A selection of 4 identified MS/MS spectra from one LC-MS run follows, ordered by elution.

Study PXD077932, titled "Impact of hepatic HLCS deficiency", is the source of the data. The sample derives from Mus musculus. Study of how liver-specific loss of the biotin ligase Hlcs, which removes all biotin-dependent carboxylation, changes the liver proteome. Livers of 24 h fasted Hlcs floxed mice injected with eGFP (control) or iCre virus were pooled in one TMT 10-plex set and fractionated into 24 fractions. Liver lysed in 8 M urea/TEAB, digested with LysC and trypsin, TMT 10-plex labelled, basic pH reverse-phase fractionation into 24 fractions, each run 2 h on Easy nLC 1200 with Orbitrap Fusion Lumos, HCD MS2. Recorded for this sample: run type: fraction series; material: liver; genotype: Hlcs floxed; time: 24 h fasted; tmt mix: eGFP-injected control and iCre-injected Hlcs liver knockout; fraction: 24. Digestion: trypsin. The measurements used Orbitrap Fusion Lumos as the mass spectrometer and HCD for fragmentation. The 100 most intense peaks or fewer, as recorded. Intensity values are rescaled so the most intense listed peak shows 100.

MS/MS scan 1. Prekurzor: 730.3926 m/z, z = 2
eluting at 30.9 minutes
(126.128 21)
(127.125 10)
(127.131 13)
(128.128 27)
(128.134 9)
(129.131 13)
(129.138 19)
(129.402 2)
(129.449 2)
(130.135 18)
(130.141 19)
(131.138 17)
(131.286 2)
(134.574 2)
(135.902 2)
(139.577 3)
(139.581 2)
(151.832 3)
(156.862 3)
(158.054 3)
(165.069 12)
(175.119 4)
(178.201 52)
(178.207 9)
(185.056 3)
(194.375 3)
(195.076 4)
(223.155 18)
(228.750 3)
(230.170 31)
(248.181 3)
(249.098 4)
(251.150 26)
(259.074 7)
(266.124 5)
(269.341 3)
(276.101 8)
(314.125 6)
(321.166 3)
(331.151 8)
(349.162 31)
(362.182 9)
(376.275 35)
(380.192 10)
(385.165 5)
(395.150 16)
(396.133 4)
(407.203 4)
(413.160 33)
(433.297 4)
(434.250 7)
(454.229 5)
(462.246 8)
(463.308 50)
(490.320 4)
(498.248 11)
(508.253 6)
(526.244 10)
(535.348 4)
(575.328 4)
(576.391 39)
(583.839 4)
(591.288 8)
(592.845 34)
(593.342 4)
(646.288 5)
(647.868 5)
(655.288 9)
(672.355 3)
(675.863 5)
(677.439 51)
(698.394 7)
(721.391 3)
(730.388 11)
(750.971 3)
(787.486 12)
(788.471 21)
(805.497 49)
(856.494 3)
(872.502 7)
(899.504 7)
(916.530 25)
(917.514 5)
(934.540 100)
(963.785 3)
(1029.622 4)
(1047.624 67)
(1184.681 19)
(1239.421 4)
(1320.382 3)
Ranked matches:
* M(ox)QHLEQTLSK(tmt): 0.99
Modified residues: oxidation on M1 and a TMT 6/10/11-plex tag on K10; Intensity explained: 82%
Ions assigned: 126.128 reporter ion | 127.125 reporter ion | 127.131 reporter ion | 128.128 reporter ion | 128.134 reporter ion | 129.131 reporter ion | 129.138 reporter ion | 130.135 reporter ion | 130.141 reporter ion | 131.138 reporter ion | 223.155 int(HL-28) | 230.170 whole tag | 251.150 int(HL) | 259.074 b2-17 | 266.124 int(QH) | 276.101 b2 | 349.162 b3-64 | 362.182 int(HLE-18) | 376.275 y1 | 380.192 int(HLE) | 385.165 a3 | 395.150 b3-18 | 396.133 b3-17 | 413.160 b3 | 462.246 b4-64 | 463.308 y2 | 498.248 a4 | 508.253 int(QHLE) | 526.244 b4 | 576.391 y3 | 583.839 y8-18(2+) | 591.288 b5-64 | 592.845 y8(2+) | 593.342 y8(2+) M+1 | 647.868 y9-18(2+) | 655.288 b5 | 677.439 y4 | 698.394 precursor-64(2+) | 721.391 precursor-18(2+) | 730.388 precursor(2+) | 787.486 y5-18 | 788.471 y5-17 | 805.497 y5 | 916.530 y6-18 | 917.514 y6-17 | 934.540 y6 | 1029.622 y7-18 | 1047.624 y7 | 1184.681 y8

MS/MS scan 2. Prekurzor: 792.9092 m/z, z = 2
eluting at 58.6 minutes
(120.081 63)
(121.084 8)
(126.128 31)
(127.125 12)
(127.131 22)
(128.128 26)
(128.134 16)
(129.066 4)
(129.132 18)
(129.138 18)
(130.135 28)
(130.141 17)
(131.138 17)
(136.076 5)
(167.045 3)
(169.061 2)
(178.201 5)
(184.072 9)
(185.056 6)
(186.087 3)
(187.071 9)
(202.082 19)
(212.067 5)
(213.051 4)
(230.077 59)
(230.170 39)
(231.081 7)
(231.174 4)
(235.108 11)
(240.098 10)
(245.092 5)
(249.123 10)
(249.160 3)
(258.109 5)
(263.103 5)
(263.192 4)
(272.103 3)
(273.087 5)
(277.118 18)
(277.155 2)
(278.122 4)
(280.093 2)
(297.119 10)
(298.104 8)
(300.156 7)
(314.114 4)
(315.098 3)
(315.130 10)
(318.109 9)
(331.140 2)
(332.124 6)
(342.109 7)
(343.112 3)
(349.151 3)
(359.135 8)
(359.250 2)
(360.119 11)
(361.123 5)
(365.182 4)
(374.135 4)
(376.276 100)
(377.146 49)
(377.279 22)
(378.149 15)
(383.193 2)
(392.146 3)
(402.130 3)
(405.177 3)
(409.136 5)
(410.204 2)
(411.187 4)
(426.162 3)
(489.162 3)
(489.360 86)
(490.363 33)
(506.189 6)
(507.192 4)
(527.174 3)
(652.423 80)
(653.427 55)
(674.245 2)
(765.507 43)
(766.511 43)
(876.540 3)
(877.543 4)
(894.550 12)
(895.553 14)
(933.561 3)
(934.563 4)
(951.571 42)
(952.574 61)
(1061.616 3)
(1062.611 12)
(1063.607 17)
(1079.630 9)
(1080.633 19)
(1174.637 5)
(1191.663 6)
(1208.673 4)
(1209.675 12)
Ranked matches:
* NDFEQGELYLK(tmt): 0.99
Modified residues: a TMT 6/10/11-plex tag on K11; Intensity explained: 79%
Ions assigned: 120.081 immonium F | 121.084 immonium F M+1 | 126.128 reporter ion | 127.125 reporter ion | 127.131 reporter ion | 128.128 reporter ion | 128.134 reporter ion | 129.132 reporter ion | 129.138 reporter ion | 130.135 reporter ion | 130.141 reporter ion | 131.138 reporter ion | 136.076 immonium Y | 169.061 int(GE-18) | 186.087 int(QG) | 187.071 int(GE) | 202.082 a2 | 212.067 b2-18 | 213.051 b2-17 | 230.077 b2 | 230.170 whole tag | 231.081 b2 M+1 | 231.174 whole tag M+1 | 235.108 int(DF-28) | 240.098 int(EQ-18) | 249.123 int(FE-28) | 249.160 int(LY-28) | 258.109 int(EQ) | 263.103 int(DF) | 277.118 int(FE) | 277.155 int(LY) | 278.122 int(FE) M+1 | 297.119 int(EQG-18) | 300.156 int(GEL) | 315.130 int(EQG) | 349.151 a3 | 359.135 b3-18 | 359.250 y1-17 | 360.119 b3-17 | 361.123 b3-17 M+1 | 374.135 int(DFE-18) | 376.276 y1 | 377.146 b3 | 377.279 y1 M+1 | 378.149 b3 M+1 | 392.146 int(DFE) | 405.177 int(FEQ) | 489.162 b4-17 | 489.360 y2 | 490.363 y2 M+1 | 506.189 b4 | 507.192 b4 M+1 | 652.423 y3 | 653.427 y3 M+1 | 674.245 b6-17 | 765.507 y4 | 876.540 y5-18 | 894.550 y5 | 933.561 y6-18 | 951.571 y6 | 1061.616 y7-18 | 1062.611 y7-17 | 1079.630 y7 | 1208.673 y8

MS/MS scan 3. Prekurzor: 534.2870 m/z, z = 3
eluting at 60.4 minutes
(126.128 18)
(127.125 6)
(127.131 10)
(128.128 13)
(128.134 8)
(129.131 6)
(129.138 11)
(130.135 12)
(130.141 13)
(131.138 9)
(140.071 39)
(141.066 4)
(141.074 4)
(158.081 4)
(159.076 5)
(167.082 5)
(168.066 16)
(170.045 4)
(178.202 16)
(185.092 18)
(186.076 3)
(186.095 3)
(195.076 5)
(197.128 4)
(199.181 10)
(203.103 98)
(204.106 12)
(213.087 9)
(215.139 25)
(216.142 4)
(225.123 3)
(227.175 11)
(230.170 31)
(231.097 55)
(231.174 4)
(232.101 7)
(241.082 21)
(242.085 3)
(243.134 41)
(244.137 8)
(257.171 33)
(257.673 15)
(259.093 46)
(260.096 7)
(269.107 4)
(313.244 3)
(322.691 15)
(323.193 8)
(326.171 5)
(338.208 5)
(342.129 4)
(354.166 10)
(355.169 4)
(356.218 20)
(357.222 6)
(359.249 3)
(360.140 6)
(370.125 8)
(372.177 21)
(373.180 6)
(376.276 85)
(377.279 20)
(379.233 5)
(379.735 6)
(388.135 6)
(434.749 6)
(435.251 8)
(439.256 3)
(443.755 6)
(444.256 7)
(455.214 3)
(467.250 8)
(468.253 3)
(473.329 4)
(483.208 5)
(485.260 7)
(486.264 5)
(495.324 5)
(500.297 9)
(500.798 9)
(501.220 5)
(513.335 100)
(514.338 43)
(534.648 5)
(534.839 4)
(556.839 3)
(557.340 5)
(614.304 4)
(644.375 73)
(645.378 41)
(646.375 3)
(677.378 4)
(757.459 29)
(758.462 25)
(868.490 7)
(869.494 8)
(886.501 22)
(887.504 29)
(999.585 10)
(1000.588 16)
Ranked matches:
* TEEELLEIMHK(tmt): 0.99
Modified residues: a TMT 6/10/11-plex tag on K11; Intensity explained: 82%
Ions assigned: 126.128 reporter ion | 127.125 reporter ion | 127.131 reporter ion | 128.128 reporter ion | 128.134 reporter ion | 129.131 reporter ion | 129.138 reporter ion | 130.135 reporter ion | 130.141 reporter ion | 131.138 reporter ion | 199.181 int(LL-28) | 203.103 a2 | 204.106 a2 M+1 | 213.087 b2-18 | 215.139 int(EL-28) | 216.142 int(EL-28) M+1 | 225.123 int(EL-18) | 227.175 int(LL) | 230.170 whole tag | 231.097 b2 | 231.174 whole tag M+1 | 232.101 b2 M+1 | 241.082 int(EE-18) | 242.085 int(EE-18) M+1 | 243.134 int(EL) | 244.137 int(EL) M+1 | 257.171 y2(2+) | 257.673 y2(2+) M+1 | 259.093 int(EE) | 260.096 int(EE) M+1 | 269.107 int(MH) | 322.691 y3(2+) | 323.193 y3(2+) M+1 | 338.208 int(ELL-18) | 342.129 b3-18 | 354.166 int(EEL-18) | 355.169 int(EEL-18) M+1 | 356.218 int(ELL) | 357.222 int(ELL) M+1 | 359.249 y1-17 | 360.140 b3 | 370.125 int(EEE-18) | 372.177 int(EEL) | 373.180 int(EEL) M+1 | 376.276 y1 | 377.279 y1 M+1 | 379.233 y4(2+) | 388.135 int(EEE) | 434.749 y5-18(2+) | 443.755 y5(2+) | 485.260 int(EELL) | 495.324 y2-18 | 500.297 y6(2+) | 500.798 y6(2+) M+1 | 501.220 int(EEEL) | 513.335 y2 | 514.338 y2 M+1 | 556.839 y7(2+) | 644.375 y3 | 645.378 y3 M+1 | 757.459 y4 | 758.462 y4 M+1 | 868.490 y5-18 | 869.494 y5-18 M+1 | 886.501 y5 | 999.585 y6

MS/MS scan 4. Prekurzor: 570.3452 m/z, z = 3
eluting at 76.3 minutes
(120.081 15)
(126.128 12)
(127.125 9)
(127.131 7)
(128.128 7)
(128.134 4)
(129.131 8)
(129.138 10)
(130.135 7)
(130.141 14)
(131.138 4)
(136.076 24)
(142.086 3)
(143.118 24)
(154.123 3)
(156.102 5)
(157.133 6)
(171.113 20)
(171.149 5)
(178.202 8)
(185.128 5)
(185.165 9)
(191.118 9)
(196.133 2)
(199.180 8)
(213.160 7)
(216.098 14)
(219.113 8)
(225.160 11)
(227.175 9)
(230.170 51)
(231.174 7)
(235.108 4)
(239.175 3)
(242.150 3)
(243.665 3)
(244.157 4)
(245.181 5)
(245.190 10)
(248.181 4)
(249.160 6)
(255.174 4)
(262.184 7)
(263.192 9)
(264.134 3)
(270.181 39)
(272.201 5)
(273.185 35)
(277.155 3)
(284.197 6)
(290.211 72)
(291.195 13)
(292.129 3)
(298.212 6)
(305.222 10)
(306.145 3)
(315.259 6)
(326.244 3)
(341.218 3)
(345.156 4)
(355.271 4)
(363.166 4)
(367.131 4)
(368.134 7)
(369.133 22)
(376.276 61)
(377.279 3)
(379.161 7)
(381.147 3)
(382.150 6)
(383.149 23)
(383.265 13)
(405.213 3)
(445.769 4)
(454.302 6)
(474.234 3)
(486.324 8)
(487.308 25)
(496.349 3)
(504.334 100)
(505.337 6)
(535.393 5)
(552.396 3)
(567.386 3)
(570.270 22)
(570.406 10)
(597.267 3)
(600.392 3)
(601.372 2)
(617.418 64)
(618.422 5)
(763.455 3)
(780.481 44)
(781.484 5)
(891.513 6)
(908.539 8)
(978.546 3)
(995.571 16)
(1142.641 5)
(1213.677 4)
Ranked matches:
* GLVLIAFSQYLQK(tmt): 0.99
Modified residues: a TMT 6/10/11-plex tag on K13; Intensity explained: 69%
Ions assigned: 120.081 immonium F | 126.128 reporter ion | 127.125 reporter ion | 127.131 reporter ion | 128.128 reporter ion | 128.134 reporter ion | 129.131 reporter ion | 129.138 reporter ion | 130.135 reporter ion | 130.141 reporter ion | 131.138 reporter ion | 136.076 immonium Y | 143.118 a2 | 157.133 int(IA-28) | 171.113 b2 | 185.128 int(IA) | 185.165 int(LV-28) | 191.118 int(AF-28) | 199.180 int(LI-28) | 213.160 int(LV) | 216.098 int(SQ) | 219.113 int(AF) | 227.175 int(LI) | 230.170 whole tag | 231.174 whole tag M+1 | 235.108 int(FS) | 242.150 int(LQ) | 244.157 y2-17(2+) | 249.160 int(YL-28) | 264.134 int(QY-28) | 270.181 b3 | 277.155 int(YL) | 292.129 int(QY) | 298.212 int(LIA) | 306.145 int(AFS) | 326.244 int(LVL) | 345.156 int(FSQ-18) | 355.271 a4 | 363.166 int(FSQ) | 376.276 y1 | 377.279 y1 M+1 | 379.161 int(SQY) | 383.265 b4 | 405.213 int(QYL) | 486.324 y2-18 | 487.308 y2-17 | 496.349 b5 | 504.334 y2 | 505.337 y2 M+1 | 567.386 b6 | 600.392 y3-17 | 617.418 y3 | 618.422 y3 M+1 | 763.455 y4-17 | 780.481 y4 | 781.484 y4 M+1 | 891.513 y5-17 | 908.539 y5 | 978.546 y6-17 | 995.571 y6 | 1142.641 y7 | 1213.677 y8